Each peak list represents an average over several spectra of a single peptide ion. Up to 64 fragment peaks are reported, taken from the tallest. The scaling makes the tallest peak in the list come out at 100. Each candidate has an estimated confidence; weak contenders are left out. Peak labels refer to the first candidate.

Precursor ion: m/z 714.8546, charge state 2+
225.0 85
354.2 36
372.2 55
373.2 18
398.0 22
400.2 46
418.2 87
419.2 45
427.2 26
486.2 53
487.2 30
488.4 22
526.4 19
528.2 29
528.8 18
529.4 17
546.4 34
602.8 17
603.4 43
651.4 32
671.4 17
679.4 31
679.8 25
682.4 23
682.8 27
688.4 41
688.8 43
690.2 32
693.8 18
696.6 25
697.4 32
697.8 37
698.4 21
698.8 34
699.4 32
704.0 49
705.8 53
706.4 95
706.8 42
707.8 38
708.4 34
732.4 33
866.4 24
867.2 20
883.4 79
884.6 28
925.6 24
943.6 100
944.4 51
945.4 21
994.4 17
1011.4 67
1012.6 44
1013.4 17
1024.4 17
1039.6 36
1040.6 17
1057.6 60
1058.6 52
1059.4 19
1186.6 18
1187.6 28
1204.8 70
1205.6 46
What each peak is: {"225.0": "b2", "354.2": "b3-H2O", "372.2": "b3", "373.2": "b3 M+1", "418.2": "y4", "486.2": "b4", "546.4": "y5", "602.8": "y10++", "671.4": "y11++", "697.4": "b6", "705.8": "precursor-H2O++", "732.4": "y6", "866.4": "b7-NH3", "883.4": "b7", "884.6": "b7 M+1", "925.6": "y8-H2O", "943.6": "y8", "944.4": "y8 M+1", "994.4": "b8-NH3", "1011.4": "b8", "1012.6": "b8 M+1", "1057.6": "y9", "1058.6": "y9 M+1", "1186.6": "y10-H2O", "1187.6": "y10-NH3", "1204.8": "y10"}
Likeliest peptide: SHFNPNWKPSSK
Probability: 99%
Also possible: none close
Modified residues: none; Molecular formula: C65H93N19O18; Calculated monoisotopic mass: 1427.6946 Da; Share of listed intensity explained: 50%; Backbone bonds with an ion: 7 of 11

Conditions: Material from Danio rerio was analysed. Fragmentation used: CID. Fragments were measured at unit resolution, so match them within 0.5 m/z.